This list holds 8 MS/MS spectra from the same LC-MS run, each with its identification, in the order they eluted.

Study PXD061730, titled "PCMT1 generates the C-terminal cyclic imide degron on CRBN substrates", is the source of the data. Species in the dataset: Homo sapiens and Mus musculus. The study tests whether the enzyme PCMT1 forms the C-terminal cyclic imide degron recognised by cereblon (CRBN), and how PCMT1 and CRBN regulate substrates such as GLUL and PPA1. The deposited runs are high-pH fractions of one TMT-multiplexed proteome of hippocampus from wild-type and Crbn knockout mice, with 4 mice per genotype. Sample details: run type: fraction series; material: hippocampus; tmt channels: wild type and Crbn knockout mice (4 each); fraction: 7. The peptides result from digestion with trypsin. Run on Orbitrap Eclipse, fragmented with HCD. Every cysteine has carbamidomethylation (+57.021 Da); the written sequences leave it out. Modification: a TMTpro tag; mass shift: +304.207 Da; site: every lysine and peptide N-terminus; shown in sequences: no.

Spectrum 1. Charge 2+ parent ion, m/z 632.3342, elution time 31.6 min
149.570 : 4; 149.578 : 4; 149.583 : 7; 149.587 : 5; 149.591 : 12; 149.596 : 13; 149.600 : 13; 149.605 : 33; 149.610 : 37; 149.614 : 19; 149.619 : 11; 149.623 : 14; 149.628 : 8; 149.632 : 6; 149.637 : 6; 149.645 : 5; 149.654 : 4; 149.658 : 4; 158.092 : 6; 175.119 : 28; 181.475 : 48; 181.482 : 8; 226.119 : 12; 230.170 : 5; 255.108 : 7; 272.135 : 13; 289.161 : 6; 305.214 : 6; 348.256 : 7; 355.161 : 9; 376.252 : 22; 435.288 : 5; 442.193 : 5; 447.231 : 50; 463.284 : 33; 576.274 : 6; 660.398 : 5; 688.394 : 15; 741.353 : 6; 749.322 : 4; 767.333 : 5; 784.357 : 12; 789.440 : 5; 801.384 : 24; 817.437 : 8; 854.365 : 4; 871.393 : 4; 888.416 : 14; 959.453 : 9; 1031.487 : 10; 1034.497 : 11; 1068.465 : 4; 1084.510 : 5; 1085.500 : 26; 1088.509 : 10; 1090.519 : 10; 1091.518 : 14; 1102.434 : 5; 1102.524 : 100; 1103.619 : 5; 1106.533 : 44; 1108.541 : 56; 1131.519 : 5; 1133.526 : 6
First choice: ASPQEGTNR
How sure: 0.99
Elemental formula: C45[13C]7H87N15[15N]2O19; Calculated mass: 1262.6540 Da; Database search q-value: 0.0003; Measured neutral mass: 1262.654 Da; Residues whose order the peaks leave open: P3-Q4, G6-T7
Peak annotations: y1-NH3 (158.092) | y1 (175.119) | y2-NH3 (272.135) | y2 (289.161) | intact tag (305.214) | a1 (348.256) | int(PQE) (355.161) | b1 (376.252) | a2 (435.288) | int(SPQE) (442.193) | y4 (447.231) | b2 (463.284) | y5 (576.274) | a4 (660.398) | b4 (688.394) | y7-NH3 (784.357) | a5 (789.440) | y7 (801.384) | b5 (817.437) | y8-NH3 (871.393) | y8 (888.416)

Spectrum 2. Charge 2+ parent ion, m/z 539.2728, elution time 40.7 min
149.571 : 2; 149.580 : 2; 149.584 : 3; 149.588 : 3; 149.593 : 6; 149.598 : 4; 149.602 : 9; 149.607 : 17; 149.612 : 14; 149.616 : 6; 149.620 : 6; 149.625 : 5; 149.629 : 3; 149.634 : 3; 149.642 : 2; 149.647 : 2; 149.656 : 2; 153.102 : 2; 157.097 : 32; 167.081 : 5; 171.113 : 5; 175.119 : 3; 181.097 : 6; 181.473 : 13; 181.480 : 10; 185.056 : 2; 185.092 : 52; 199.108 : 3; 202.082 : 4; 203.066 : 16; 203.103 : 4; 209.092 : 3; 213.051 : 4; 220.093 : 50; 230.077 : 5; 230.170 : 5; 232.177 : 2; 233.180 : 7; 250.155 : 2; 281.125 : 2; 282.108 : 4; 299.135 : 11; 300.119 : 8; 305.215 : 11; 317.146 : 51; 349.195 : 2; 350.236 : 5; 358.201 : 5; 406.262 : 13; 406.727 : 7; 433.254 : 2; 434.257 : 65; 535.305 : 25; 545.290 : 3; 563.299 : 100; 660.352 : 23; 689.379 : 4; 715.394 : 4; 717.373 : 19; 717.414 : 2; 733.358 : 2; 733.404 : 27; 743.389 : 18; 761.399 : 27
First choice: EEPTPSN
How sure: 0.95
Elemental formula: C39[13C]7H73N9[15N]2O18; Calculated mass: 1076.5311 Da; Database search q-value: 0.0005; Measured neutral mass: 1076.531 Da; Residues whose order the peaks leave open: S6-N7
Peak annotations: int(PS-CO) (157.097) | int(PS-H2O) (167.081) | int(PT-CO) (171.113) | int(PT-H2O) (181.097) | int(PS) (185.092) | int(PT) (199.108) | y2-H2O (202.082) | y2-NH3 (203.066) | y2 (220.093) | y3-H2O (299.135) | y3-NH3 (300.119) | intact tag (305.215) | y3 (317.146) | a1 (406.262) | b1 (434.257) | a2 (535.305) | b2-H2O (545.290) | b2 (563.299) | b3 (660.352) | a4 (733.404) | b4-H2O (743.389) | b4 (761.399)

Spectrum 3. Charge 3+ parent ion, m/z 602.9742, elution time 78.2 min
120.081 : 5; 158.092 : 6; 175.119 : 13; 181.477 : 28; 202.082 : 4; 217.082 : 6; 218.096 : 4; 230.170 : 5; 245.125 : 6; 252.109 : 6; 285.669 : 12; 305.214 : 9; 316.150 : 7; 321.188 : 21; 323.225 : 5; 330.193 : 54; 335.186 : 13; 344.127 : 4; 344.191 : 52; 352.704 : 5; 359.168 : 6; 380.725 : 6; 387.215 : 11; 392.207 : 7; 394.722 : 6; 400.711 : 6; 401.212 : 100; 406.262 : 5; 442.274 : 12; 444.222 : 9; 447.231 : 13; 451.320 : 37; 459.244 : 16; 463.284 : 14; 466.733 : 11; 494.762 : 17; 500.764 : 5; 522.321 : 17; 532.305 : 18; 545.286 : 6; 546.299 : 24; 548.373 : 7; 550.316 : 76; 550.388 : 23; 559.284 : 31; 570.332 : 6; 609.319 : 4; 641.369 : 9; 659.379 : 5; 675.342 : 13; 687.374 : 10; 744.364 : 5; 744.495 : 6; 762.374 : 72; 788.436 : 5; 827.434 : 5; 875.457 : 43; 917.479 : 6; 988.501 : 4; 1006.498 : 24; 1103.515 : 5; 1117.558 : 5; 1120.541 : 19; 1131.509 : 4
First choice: TGSHNMLSEVANSR
How sure: 0.99
Elemental formula: C67[13C]7H124N22[15N]2O26S; Calculated mass: 1805.9015 Da; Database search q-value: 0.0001; Measured neutral mass: 1805.901 Da; Residues whose order the peaks leave open: A11-S13
Peak annotations: y1-NH3 (158.092) | y1 (175.119) | int(NS) (202.082) | int(SE) (217.082) | y2-NH3 (245.125) | int(HN) (252.109) | intact tag (305.214) | int(SEV) (316.150) | b4-H2O++ (335.186) | b4++ (344.191) | y3-NH3 (359.168) | b5-H2O++ (392.207) | b5++ (401.212) | b1 (406.262) | y4 (447.231) | b2 (463.284) | b6++ (466.733) | a3 (522.321) | b3-H2O (532.305) | y5 (546.299) | b3 (550.316) | a4 (659.379) | y6 (675.342) | b4 (687.374) | y7-H2O (744.364) | y7 (762.374) | y8 (875.457) | y9 (1006.498) | y10-NH3 (1103.515) | y10 (1120.541)

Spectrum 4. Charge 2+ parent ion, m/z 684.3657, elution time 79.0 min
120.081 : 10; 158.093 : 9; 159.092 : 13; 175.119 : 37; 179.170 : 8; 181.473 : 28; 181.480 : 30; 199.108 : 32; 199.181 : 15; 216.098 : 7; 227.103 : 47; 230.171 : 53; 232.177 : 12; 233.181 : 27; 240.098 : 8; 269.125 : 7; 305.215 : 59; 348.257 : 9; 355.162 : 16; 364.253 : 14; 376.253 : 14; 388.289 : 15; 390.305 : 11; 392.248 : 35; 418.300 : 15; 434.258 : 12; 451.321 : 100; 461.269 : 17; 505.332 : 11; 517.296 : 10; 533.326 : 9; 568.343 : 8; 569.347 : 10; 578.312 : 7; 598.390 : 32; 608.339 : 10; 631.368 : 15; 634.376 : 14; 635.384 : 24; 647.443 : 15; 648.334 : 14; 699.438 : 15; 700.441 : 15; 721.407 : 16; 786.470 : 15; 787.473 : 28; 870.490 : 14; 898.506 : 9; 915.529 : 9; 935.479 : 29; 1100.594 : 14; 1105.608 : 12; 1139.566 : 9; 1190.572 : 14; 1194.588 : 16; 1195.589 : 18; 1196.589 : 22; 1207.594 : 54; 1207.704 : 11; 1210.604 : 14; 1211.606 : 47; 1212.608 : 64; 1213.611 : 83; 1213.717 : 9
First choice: ESLSWGTQR
How sure: 0.90
Elemental formula: C53[13C]7H95N15[15N]2O19; Calculated mass: 1366.7166 Da; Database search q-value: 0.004; Measured neutral mass: 1366.717 Da; Residues whose order the peaks leave open: S2-L3, W5-Q8
Peak annotations: y1-NH3 (158.093) | Imm-W (159.092) | y1 (175.119) | intact tag (305.215) | b1 (434.258) | b3 (634.376) | b4 (721.407)

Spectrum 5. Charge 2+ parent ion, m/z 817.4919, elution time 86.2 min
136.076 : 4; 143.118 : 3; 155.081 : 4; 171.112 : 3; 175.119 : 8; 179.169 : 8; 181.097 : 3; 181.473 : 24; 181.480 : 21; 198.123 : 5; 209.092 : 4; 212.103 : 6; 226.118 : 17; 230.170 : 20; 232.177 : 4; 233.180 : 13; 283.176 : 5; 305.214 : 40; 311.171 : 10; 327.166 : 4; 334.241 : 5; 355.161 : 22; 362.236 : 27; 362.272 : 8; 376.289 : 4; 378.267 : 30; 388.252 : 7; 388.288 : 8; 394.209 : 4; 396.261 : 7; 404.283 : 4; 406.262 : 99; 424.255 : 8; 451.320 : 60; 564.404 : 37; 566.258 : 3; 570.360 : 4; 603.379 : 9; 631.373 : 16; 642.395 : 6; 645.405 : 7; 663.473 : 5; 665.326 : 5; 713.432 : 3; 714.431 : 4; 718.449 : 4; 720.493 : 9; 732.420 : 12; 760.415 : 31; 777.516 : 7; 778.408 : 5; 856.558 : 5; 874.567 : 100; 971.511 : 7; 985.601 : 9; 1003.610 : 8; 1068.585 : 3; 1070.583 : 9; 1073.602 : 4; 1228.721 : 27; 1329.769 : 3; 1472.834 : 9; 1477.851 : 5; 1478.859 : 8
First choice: TPQEPGGVLK
How sure: 0.99
Elemental formula: C61[13C]14H126N14[15N]4O21; Calculated mass: 1632.9696 Da; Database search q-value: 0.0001; Measured neutral mass: 1632.969 Da; Residues whose order the peaks leave open: P2-Q3
Peak annotations: int(PG) (155.081) | int(PQ-CO) (198.123) | int(PGG) (212.103) | int(PQ) (226.118) | intact tag (305.214) | int(PGGV) (311.171) | int(PQE) (355.161) | a1 (378.267) | b1 (406.262) | int(PGGVL) (424.255) | y1 (451.320) | y2 (564.404) | int(PQEPGG) (566.258) | a3 (603.379) | b3 (631.373) | y3 (663.473) | y4 (720.493) | a4 (732.420) | b4 (760.415) | y5 (777.516) | y6 (874.567) | b7 (971.511) | y7-H2O (985.601) | y7 (1003.610) | b8 (1070.583) | y9 (1228.721)

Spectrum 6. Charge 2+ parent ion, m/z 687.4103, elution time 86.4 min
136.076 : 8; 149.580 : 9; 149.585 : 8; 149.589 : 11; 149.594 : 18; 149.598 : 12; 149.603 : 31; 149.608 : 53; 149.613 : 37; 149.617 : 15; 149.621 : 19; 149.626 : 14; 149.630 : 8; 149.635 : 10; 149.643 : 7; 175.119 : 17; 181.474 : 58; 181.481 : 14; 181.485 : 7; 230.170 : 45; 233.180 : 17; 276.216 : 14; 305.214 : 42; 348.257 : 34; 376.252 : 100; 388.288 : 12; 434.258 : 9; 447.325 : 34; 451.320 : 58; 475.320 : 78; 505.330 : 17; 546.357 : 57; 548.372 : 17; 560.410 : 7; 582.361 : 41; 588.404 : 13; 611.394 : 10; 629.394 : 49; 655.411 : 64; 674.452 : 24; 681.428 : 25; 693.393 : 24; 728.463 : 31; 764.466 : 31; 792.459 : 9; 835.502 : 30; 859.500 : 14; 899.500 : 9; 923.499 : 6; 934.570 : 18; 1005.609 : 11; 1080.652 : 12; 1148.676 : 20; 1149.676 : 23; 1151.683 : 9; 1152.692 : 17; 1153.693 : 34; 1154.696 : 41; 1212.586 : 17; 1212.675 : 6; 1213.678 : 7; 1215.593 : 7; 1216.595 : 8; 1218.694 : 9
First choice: AVAM(+15.99)VMK
How sure: 0.99
Elemental formula: C48[13C]14H110N10[15N]4O15S2; Calculated mass: 1372.8068 Da; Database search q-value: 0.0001; Measured neutral mass: 1372.806 Da; Residues whose order the peaks leave open: none
Peak annotations: intact tag (305.214) | a1 (348.257) | b1 (376.252) | a2 (447.325) | y1 (451.320) | b2 (475.320) | b3 (546.357) | y2 (582.361) | b4-CH4SO (629.394) | prec-CH4SO++ (655.411) | y3 (681.428) | b4 (693.393) | b5-CH4SO (728.463) | a5 (764.466) | b5 (792.459) | y5-CH4SO (835.502) | b6-CH4SO (859.500) | y5 (899.500) | b6 (923.499) | y6-CH4SO (934.570)

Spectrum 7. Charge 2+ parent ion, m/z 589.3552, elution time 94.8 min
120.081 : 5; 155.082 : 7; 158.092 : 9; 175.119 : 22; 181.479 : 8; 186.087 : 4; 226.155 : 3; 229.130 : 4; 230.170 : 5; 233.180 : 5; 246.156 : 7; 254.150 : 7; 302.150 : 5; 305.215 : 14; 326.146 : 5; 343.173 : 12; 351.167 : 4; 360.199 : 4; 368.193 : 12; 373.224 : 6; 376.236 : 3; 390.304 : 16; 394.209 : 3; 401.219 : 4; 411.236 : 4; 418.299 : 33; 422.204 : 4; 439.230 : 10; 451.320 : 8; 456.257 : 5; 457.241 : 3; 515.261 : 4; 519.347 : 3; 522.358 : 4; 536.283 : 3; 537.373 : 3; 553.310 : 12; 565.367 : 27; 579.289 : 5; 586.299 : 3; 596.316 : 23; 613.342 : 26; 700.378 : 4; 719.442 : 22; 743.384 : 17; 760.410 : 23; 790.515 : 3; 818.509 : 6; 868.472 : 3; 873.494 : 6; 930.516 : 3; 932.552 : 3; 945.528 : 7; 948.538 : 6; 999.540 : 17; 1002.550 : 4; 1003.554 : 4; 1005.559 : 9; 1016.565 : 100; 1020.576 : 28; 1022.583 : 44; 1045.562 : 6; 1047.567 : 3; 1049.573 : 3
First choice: IFPGVNAR
How sure: 0.99
Elemental formula: C48[13C]7H89N13[15N]2O13; Calculated mass: 1176.6940 Da; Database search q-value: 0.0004; Measured neutral mass: 1176.696 Da; Residues whose order the peaks leave open: P3-G4
Peak annotations: Imm-F (120.081) | y1-NH3 (158.092) | y1 (175.119) | y2-NH3 (229.130) | y2 (246.156) | int(PGV) (254.150) | int(FPG) (302.150) | intact tag (305.215) | y3-NH3 (343.173) | y3 (360.199) | int(PGVN) (368.193) | a1 (390.304) | int(FPGV) (401.219) | b1 (418.299) | int(PGVNA) (439.230) | a2 (537.373) | b2 (565.367) | y6-NH3 (596.316) | y6 (613.342) | b4 (719.442) | y7-NH3 (743.384) | y7 (760.410) | a5 (790.515) | b5 (818.509) | b6 (932.552)

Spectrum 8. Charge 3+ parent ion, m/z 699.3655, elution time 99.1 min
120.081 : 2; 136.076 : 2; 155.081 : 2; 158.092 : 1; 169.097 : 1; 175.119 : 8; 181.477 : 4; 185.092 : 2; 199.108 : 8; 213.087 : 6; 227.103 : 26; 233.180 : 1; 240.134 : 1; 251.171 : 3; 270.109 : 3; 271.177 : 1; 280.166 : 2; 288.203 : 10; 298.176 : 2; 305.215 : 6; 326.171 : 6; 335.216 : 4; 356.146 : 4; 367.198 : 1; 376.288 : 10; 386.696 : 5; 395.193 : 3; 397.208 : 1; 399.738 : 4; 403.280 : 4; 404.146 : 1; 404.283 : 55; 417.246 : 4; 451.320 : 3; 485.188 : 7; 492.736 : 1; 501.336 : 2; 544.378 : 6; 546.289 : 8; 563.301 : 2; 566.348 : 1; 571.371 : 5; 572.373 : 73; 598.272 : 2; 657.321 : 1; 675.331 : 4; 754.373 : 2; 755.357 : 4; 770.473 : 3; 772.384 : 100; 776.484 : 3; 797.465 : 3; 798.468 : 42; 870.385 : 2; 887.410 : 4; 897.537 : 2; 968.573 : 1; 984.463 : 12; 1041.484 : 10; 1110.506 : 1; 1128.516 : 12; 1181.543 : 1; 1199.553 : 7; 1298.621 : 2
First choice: VPAPEVASGPDPEEEIR
How sure: 0.99
Elemental formula: C85[13C]7H147N21[15N]2O32; Calculated mass: 2095.0758 Da; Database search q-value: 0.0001; Measured neutral mass: 2095.075 Da; Residues whose order the peaks leave open: P4-E5
Peak annotations: int(GP) (155.081) | y1-NH3 (158.092) | int(PA) (169.097) | y1 (175.119) | int(PD-CO) (185.092) | int(PE-CO) (199.108) | int(PD) (213.087) | int(PE) (227.103) | int(GPD) (270.109) | y2-NH3 (271.177) | y2 (288.203) | intact tag (305.215) | int(PEV) (326.171) | int(PEE) (356.146) | a1 (376.288) | y6++ (386.696) | int(PAPE) (395.193) | int(APEV) (397.208) | b1 (404.283) | y3 (417.246) | int(PEEE) (485.188) | y8++ (492.736) | b2 (501.336) | a3 (544.378) | y4 (546.289) | b3 (572.373) | int(PEEEI) (598.272) | y5-H2O (657.321) | y5 (675.331) | y6-H2O (754.373) | y6-NH3 (755.357) | a5 (770.473) | y6 (772.384) | b5 (798.468) | y7-NH3 (870.385) | y7 (887.410) | b6 (897.537) | b7 (968.573) | y8 (984.463) | y9 (1041.484) | y10-H2O (1110.506) | y10 (1128.516) | y11-H2O (1181.543) | y11 (1199.553) | y12 (1298.621)